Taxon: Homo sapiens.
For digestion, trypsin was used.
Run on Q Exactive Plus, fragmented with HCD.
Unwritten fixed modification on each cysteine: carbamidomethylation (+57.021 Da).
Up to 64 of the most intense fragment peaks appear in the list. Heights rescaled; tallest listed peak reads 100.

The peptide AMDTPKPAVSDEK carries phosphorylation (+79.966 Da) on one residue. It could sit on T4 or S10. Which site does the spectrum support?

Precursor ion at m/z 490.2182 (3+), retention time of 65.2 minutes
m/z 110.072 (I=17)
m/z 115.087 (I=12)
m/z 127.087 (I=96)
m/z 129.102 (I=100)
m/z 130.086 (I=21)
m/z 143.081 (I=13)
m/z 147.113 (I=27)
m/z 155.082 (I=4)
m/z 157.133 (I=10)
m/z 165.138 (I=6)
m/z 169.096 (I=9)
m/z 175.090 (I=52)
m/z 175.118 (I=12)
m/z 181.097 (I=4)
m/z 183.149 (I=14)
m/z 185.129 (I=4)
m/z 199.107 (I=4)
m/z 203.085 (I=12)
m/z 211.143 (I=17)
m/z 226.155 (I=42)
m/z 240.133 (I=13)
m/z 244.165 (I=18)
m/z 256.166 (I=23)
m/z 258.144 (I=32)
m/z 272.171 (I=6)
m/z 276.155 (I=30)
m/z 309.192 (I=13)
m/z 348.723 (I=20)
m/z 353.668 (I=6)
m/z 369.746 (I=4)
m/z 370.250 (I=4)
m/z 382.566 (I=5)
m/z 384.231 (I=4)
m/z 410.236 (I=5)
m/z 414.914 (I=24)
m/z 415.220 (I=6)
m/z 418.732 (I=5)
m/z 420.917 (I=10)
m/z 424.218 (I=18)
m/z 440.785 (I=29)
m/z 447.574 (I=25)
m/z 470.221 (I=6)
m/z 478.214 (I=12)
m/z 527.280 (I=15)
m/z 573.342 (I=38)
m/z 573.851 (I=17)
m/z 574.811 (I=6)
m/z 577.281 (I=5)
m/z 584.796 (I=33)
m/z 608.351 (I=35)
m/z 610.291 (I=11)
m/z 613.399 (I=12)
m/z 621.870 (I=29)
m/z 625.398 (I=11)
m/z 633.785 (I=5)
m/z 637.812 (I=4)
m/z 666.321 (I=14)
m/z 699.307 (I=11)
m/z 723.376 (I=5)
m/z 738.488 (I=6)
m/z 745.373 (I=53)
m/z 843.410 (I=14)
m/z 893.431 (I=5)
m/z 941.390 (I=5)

For y4 at 478.214, y5 at 577.281 and y7 at 745.373, T4 gives a match and placement on S10 gives none. The peptide is AMDT(+79.97)PKPAVSDEK; the site is T4.

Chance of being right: 99%
Peak identities:
- 129.102: y1-H2O
- 130.086: y1-NH3
- 147.113: y1
- 175.090: a2
- 203.085: b2
- 258.144: y2-H2O
- 276.155: y2
- 470.221: internal-PAVSD
- 478.214: y4
- 527.280: y10-H3PO4²⁺
- 577.281: y5
- 584.796: y11-H3PO4²⁺
- 633.785: y11²⁺
- 699.307: y12²⁺
- 745.373: y7